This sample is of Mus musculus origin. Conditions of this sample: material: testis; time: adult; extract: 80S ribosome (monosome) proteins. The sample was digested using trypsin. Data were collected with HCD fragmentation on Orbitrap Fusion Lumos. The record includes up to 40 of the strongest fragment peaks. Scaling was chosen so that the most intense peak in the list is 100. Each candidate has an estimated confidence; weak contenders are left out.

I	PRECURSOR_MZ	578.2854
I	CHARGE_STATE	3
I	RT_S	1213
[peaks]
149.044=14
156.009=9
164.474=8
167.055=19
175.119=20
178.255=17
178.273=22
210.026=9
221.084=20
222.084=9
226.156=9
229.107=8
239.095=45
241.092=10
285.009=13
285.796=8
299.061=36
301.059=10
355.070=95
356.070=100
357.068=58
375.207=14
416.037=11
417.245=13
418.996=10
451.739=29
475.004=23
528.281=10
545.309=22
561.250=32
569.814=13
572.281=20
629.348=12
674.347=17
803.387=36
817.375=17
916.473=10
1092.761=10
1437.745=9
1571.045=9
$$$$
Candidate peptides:
1. SSDRKDGALEEQIER: highly likely
Modified residues: none; Molecular formula: C69H117N23O29; Mass error: -2.5 ppm; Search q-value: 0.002; Protein match: Nuclear cap-binding protein subunit 1 (Ncbp1, Q3UYV9); Neutral mass: 1731.834 Da; Residues the ladder does not order: S1-A8, I13-E14
Explained peaks:
| m/z | ion |
|---|---|
| 175.119 | y1+ |
| 417.245 | y3+ |
| 545.309 | y4+ |
| 674.347 | y5+ |
| 803.387 | y6+ |
| 916.473 | y7+ |
| 817.375 | b8+ |
| 528.281 | y4-NH3+ |
| 572.281 | p-H2O+++ |